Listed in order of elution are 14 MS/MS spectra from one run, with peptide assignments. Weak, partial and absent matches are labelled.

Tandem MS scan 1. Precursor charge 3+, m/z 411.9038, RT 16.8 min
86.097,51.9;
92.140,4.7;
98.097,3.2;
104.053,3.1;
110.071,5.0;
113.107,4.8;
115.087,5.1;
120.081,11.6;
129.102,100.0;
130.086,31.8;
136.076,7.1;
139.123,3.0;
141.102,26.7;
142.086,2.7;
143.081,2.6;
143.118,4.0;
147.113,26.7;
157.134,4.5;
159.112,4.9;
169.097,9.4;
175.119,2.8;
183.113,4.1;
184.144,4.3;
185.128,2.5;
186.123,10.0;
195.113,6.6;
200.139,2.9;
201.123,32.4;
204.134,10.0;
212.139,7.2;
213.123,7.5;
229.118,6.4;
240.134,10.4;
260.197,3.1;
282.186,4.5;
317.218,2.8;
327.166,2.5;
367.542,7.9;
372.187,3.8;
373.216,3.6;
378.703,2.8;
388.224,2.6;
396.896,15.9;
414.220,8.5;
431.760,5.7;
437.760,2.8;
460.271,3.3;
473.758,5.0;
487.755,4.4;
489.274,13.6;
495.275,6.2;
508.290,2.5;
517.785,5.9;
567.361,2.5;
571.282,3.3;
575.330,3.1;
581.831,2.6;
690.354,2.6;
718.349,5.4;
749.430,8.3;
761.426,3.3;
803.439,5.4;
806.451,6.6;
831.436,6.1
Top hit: not identified

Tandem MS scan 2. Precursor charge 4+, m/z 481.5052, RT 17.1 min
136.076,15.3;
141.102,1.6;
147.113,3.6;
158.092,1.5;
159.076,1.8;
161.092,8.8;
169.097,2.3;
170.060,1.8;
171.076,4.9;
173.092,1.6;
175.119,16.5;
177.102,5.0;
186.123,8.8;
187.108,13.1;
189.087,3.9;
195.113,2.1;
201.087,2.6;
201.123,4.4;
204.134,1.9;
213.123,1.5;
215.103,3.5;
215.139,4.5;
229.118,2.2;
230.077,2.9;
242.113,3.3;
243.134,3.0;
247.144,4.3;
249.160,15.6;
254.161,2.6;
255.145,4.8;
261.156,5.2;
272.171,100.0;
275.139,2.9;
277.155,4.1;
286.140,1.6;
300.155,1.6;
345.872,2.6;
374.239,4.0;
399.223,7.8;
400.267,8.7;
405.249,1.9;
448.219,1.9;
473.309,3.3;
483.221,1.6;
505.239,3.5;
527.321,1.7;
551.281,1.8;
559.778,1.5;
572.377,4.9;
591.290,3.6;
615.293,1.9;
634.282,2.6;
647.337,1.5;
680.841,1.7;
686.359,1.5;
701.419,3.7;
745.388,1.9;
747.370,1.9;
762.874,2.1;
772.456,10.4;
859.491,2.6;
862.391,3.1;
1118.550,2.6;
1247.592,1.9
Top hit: unidentified

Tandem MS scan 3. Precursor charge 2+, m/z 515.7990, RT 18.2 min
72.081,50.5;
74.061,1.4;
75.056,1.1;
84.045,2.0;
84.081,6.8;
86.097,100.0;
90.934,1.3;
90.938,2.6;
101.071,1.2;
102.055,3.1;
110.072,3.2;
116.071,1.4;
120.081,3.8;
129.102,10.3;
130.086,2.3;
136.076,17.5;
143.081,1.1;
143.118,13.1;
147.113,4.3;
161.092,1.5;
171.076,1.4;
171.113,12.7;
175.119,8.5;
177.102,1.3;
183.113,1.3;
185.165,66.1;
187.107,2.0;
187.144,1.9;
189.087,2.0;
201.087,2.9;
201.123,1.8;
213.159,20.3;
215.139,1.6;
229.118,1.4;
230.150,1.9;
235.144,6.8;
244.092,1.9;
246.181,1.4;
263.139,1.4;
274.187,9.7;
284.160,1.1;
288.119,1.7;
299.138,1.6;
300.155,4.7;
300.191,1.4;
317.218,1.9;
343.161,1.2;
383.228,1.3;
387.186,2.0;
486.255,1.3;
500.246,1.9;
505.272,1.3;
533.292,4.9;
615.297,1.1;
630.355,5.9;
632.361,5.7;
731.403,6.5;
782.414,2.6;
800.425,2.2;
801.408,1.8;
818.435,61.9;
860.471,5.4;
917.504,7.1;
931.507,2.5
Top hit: VAEVVSEAVK (prob. 90%)
Residues whose order the peaks leave open: S6-E7
Matched peaks: y1 = 147.113, y2 = 246.181, y3 = 317.218, y5 = 533.292, y6 = 632.361, y8 = 860.471, y9 = 931.507, b2 = 171.113, b3 = 300.155, y1-H2O = 129.102, y1-NH3 = 130.086, y3-NH3 = 300.191, a2 = 143.118, internal SEA = 288.119, internal VSEA = 387.186, imm V = 72.081, imm E-H2O = 84.045, imm K-NH3 = 84.081, imm E = 102.055
Likely also present: IVSTINEVR, 2+, precursor 515.80. Ions: y1 = 175.119, b2 = 213.159, y2 = 274.187, y5 = 630.355, y6 = 731.403, y7 = 818.435, y8 = 917.504

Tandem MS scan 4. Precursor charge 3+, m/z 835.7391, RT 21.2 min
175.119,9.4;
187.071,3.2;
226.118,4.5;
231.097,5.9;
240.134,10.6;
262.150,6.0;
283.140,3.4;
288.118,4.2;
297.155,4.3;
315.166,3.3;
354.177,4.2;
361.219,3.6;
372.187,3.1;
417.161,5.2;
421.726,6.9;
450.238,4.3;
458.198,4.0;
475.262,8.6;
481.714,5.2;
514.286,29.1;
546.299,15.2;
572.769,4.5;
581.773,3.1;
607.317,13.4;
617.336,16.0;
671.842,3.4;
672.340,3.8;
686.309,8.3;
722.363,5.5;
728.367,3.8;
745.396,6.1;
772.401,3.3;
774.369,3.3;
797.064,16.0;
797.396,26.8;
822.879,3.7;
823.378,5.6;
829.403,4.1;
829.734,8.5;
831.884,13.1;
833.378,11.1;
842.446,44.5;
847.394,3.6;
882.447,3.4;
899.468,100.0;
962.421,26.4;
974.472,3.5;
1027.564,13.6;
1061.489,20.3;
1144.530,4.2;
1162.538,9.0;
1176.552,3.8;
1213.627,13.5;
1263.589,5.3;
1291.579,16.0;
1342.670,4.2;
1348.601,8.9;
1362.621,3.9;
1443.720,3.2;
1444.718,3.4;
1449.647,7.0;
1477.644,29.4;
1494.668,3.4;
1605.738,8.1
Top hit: not identified

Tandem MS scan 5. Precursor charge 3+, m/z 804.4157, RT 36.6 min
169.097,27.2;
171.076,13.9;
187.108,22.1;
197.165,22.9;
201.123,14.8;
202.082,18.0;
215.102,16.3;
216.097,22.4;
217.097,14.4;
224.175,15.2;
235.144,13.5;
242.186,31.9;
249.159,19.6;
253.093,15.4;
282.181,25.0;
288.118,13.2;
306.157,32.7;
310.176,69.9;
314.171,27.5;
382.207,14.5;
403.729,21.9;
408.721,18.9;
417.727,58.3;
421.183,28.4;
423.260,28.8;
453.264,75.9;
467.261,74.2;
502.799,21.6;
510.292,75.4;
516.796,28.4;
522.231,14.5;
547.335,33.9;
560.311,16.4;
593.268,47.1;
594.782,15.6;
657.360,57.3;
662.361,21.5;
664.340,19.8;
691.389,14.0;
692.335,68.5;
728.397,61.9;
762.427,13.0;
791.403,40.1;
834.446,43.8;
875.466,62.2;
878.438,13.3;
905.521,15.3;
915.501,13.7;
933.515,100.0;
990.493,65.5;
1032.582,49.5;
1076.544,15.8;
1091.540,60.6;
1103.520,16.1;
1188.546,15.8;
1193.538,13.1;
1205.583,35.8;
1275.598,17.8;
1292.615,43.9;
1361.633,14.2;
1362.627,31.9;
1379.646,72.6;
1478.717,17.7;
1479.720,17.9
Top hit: unassigned

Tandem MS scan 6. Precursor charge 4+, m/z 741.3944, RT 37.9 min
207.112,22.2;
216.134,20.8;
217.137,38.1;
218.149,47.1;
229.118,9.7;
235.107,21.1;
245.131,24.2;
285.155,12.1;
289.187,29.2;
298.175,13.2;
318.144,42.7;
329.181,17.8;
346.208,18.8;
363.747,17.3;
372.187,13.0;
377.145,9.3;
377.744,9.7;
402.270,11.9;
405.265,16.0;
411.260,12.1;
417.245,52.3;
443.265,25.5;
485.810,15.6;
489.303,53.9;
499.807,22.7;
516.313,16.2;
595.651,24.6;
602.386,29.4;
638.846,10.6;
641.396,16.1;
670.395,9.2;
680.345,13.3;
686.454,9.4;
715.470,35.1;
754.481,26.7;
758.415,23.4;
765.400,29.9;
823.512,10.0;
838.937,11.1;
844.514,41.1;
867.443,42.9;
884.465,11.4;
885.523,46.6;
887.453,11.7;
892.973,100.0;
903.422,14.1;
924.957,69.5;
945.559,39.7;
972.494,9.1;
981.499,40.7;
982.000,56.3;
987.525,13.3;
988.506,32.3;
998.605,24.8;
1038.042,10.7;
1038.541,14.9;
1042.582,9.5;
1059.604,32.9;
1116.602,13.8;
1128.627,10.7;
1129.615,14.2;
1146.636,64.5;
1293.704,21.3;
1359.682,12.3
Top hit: none found

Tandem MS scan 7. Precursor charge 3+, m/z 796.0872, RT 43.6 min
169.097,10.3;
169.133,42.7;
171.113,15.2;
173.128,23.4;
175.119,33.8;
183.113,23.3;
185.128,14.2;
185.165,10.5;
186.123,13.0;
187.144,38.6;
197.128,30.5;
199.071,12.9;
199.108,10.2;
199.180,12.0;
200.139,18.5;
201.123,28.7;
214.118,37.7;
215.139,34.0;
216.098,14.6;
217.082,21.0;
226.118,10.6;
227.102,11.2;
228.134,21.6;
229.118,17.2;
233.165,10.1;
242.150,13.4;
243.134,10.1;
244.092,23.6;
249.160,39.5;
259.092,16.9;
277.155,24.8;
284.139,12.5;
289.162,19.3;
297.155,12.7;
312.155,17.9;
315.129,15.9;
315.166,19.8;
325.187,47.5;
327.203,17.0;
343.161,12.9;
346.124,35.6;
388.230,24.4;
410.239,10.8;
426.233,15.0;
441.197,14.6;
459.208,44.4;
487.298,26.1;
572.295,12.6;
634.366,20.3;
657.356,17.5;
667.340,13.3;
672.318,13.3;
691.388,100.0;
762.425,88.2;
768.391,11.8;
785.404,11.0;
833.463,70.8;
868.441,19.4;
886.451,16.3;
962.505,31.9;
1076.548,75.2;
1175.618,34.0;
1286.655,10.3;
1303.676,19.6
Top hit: LFEIIHDTNDLIHAELLHDK (prob. 35%)
Matched peaks: y8 = 962.505, y11 = 1303.676, b7 = 868.441, y11-NH3 = 1286.655, a2 = 233.165

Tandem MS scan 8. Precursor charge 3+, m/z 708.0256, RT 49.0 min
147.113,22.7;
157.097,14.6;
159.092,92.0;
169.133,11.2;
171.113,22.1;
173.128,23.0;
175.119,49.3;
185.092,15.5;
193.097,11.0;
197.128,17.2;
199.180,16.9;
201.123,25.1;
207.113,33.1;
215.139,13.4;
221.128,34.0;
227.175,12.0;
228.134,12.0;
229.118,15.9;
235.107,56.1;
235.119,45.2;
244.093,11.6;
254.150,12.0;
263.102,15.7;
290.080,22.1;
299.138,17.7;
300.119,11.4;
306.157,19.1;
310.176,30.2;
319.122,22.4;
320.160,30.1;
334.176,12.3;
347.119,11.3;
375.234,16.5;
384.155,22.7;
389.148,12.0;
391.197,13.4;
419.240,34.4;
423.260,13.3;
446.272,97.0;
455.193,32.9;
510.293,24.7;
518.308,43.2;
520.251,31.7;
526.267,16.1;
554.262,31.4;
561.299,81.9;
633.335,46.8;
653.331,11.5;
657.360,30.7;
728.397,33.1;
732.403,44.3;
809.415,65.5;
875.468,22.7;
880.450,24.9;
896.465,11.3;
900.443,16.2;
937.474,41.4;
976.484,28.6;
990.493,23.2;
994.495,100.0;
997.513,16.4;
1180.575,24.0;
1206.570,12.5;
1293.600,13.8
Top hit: unassigned
Some peaks fit a peptide that may have been co-isolated: VGYYAVEC(cam)WGGATFDASLR, 3+, precursor 708.00. Ions: b2 = 157.097, y1 = 175.119, b3 = 320.160, y3 = 375.234, y4 = 446.272, b5 = 554.262, y5 = 561.299, b6 = 653.331, y7 = 809.415, y8 = 880.450, y9 = 937.474, y10 = 994.495, y11 = 1180.575

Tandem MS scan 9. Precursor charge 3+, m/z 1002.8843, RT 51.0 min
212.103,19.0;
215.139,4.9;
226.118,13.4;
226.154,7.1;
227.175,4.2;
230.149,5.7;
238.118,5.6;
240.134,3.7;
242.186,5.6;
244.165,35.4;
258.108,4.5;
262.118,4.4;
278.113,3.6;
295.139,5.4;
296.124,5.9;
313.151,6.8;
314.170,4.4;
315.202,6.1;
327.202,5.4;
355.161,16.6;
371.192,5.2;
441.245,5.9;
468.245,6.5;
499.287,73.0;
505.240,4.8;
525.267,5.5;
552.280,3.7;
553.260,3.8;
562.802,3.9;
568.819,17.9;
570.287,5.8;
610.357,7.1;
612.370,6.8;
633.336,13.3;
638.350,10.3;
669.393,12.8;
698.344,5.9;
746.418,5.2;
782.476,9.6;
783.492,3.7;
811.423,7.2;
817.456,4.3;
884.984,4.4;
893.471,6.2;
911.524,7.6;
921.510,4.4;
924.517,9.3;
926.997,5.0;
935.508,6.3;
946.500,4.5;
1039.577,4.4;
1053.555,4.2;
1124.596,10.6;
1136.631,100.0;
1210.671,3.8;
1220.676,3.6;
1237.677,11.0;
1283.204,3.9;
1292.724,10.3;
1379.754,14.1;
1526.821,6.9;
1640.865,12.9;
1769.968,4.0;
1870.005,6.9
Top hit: no reliable match

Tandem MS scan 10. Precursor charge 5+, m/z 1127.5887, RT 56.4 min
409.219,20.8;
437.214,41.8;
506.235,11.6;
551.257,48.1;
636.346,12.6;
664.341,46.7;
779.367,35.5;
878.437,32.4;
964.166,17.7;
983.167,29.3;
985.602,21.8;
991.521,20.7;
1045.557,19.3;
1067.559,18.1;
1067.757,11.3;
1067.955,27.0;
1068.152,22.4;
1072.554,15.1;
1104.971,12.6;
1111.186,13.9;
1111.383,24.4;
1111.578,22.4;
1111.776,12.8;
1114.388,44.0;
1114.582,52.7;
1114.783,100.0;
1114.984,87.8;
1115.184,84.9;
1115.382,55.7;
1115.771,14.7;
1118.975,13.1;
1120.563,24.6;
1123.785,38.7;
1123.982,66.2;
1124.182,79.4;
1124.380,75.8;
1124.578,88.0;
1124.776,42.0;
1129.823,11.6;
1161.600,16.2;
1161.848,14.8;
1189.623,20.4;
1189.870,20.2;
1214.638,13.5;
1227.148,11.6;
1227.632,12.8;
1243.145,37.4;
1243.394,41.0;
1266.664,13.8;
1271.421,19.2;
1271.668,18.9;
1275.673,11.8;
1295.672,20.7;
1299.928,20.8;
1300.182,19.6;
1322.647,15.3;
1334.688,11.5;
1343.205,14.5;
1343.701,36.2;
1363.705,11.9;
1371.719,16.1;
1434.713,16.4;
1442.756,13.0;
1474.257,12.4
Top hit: unassigned

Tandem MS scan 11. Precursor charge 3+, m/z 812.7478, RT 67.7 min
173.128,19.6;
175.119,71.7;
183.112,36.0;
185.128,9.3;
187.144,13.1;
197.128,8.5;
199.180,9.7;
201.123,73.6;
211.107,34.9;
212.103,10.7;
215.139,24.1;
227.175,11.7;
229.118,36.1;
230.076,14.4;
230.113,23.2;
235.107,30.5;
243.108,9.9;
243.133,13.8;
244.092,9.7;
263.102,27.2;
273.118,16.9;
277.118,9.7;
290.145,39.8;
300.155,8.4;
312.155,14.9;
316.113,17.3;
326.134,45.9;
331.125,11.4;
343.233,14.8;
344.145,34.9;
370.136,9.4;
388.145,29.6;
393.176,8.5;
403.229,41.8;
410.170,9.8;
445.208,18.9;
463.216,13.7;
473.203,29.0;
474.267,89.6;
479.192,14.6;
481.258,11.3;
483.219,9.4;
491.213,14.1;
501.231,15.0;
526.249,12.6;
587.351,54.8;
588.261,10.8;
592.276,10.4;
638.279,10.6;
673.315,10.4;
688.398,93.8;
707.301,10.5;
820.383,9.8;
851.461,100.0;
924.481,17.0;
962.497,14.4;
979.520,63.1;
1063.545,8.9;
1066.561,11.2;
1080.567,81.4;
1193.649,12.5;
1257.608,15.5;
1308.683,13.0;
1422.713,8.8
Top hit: unassigned

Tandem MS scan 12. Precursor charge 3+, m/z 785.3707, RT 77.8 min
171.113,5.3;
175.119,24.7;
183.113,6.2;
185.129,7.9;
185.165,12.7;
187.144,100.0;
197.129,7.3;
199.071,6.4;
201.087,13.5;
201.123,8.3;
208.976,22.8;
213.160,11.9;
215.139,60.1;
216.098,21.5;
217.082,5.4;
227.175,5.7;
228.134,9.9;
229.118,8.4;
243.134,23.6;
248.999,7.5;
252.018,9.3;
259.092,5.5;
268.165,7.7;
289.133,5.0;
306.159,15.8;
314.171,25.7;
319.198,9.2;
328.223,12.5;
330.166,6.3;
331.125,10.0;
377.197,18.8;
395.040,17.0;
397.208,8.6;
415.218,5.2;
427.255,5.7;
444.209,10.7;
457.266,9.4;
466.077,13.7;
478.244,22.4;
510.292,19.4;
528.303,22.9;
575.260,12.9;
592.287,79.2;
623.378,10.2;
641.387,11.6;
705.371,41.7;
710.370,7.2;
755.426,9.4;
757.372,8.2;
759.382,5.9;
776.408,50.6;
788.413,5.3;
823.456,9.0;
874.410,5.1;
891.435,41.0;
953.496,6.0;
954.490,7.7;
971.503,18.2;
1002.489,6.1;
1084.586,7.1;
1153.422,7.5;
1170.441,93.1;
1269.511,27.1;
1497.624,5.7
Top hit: no confident match

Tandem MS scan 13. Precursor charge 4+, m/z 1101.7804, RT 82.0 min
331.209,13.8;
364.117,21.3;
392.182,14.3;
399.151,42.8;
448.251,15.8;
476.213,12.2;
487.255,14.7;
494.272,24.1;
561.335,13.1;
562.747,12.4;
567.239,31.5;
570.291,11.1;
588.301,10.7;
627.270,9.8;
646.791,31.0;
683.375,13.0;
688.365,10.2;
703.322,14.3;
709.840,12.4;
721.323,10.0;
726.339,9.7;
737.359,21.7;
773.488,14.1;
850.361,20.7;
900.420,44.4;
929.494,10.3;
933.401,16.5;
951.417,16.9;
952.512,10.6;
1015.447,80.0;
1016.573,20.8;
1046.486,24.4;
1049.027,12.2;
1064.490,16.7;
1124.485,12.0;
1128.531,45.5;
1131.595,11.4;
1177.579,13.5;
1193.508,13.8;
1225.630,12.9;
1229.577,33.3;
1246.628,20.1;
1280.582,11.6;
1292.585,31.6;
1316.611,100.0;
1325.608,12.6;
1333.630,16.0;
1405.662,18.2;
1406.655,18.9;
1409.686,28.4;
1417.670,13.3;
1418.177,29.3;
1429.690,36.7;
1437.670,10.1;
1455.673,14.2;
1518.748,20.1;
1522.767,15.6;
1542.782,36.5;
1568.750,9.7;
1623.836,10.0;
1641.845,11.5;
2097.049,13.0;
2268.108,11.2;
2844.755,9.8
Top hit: not identified

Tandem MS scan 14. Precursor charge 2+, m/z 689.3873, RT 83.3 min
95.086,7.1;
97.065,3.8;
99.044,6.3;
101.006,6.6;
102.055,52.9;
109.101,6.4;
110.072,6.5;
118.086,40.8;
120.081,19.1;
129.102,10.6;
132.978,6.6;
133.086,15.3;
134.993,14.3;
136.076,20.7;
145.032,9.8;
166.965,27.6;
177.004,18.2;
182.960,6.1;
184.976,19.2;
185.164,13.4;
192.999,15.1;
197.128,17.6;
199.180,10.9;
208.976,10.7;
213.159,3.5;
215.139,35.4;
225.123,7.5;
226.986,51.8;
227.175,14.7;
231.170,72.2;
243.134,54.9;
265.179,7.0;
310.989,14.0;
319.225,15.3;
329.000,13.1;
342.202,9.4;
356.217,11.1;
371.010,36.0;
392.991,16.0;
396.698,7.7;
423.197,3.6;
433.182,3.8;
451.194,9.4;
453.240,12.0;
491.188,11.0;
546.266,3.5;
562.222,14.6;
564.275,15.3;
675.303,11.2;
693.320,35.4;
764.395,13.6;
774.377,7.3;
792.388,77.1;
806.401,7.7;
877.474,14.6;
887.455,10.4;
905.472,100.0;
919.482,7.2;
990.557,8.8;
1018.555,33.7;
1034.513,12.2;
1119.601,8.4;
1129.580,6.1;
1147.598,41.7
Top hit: no confident match

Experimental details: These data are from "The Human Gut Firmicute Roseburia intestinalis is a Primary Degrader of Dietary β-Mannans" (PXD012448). The sample derives from Roseburia intestinalis L1-82. Recorded for this sample: strain: L1-82; genome: PRJNA30005; medium: YCFA with 0.5% glucose; time: mid-exponential phase. Protein cleavage by trypsin. Precursors were fragmented using HCD; instrument: Q Exactive.